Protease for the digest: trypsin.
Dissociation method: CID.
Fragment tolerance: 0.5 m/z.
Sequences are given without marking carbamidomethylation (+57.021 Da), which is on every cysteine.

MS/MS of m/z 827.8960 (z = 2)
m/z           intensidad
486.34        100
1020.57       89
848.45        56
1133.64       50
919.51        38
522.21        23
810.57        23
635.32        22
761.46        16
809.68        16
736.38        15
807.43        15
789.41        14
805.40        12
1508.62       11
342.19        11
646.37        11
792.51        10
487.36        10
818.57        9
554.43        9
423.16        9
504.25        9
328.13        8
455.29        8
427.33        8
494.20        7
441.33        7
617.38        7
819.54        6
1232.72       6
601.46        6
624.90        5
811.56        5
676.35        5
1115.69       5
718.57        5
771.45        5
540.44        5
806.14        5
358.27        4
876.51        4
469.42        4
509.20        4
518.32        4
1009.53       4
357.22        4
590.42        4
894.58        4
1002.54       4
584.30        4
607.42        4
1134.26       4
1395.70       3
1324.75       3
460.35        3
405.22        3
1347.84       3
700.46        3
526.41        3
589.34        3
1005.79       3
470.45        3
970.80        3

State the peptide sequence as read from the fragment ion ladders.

In neutral form, the 2+ precursor at m/z 827.8960 has a mass of 1653.777 Da.

With water plus a proton (19.018) as the starting point, the y ladder from the C-terminus reads:
y? 460.35: +441.33 = residues not identified by this step
y? 589.34: +128.99 = E
y? 646.37: +57.03 = G
y? 761.46: +115.09 = D
y? 848.45: +86.99 = S
y? 919.51: +71.06 = A
y? 1020.57: +101.06 = T
y? 1133.64: +113.07 = L/I
y? 1232.72: +99.08 = V
y? 1347.84: +115.12 = D
Last y ion to MH+: 306.94 = possibly C(+57.02) + F, or C(+57.02) + M(+15.99)

b series read N-terminus first; origin at a proton (1.007):
b? 423.16: +422.15 = residues not identified by this step
b? 522.21: +99.05 = V
b? 635.32: +113.11 = L/I
b? 736.38: +101.06 = T
b? 807.43: +71.05 = A
b? 894.58: +87.15 = S
b? 1009.53: +114.95 = D
b? 1395.70: +386.17 = residues not identified by this step
b? 1508.62: +112.92 = L/I
The whole peptide (MH+ - H2O) lies 128.15 above the last b ion, matching K/Q

From b 1395.70, y 460.35 and the neutral mass: 200.26 = possibly A + E, or L/I + S, or T + V

Combined: [306.94 Da]DVLTASDGE[200.26 Da]L(K/Q). These steps give only the mass of each gap. L = Leu or Ile.

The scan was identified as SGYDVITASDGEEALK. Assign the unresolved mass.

- SGY: calculated 307.117, observed 306.94
- EA: calculated 200.080, observed 200.26
The peptide's calculated mass is 1653.773 Da.

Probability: 99%
Ions assigned: b4-H2O 405.22 | b4 423.16 | y4 460.35 | a5 494.20 | b5-H2O 504.25 | b5 522.21 | y5 589.34 | a6 607.42 | b6-H2O 617.38 | b6 635.32 | y6 646.37 | b7 736.38 | y7 761.46 | b8-H2O 789.41 | b8 807.43 | y8 848.45 | b9-H2O 876.51 | b9 894.58 | y9 919.51 | y10-H2O 1002.54 | b10 1009.53 | y10 1020.57 | y11-H2O 1115.69 | y11 1133.64 | y12 1232.72 | y13 1347.84 | b14 1395.70 | b15 1508.62